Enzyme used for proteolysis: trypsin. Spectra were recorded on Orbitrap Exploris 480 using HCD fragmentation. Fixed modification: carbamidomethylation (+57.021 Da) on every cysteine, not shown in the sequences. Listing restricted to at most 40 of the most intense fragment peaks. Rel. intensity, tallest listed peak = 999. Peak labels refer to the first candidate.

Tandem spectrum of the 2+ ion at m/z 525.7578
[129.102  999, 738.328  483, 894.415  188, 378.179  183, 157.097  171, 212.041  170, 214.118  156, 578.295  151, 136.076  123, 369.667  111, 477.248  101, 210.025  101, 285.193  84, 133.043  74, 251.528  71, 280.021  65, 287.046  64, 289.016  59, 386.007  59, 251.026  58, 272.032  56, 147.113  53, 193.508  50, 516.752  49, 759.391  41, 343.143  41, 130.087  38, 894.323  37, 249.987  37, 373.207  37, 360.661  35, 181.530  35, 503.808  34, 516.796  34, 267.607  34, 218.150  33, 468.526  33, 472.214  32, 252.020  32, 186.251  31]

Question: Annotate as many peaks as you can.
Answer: 129.102 is a2+, 130.087 is y1-NH3+, 133.043 is imm. C(cam), 147.113 is y1+, 157.097 is b2+, 214.118 is b3+, 218.150 is y2+, 360.661 is y6-H2O++, 369.667 is y6++, 378.179 is y3+, 477.248 is y4+, 516.752 is prec-H2O++, 578.295 is y5+, 738.328 is y6+, 894.415 is y8+

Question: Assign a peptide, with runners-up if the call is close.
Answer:
#1 GVGVCTVCAK [confident]

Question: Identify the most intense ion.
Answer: The peak at m/z 129.102 belongs to a2+, i.e. the first 2 residues (GV), charge 1+, minus CO.

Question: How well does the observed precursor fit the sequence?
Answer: The m/z should be 525.7572 in theory, so the error is +1.2 ppm.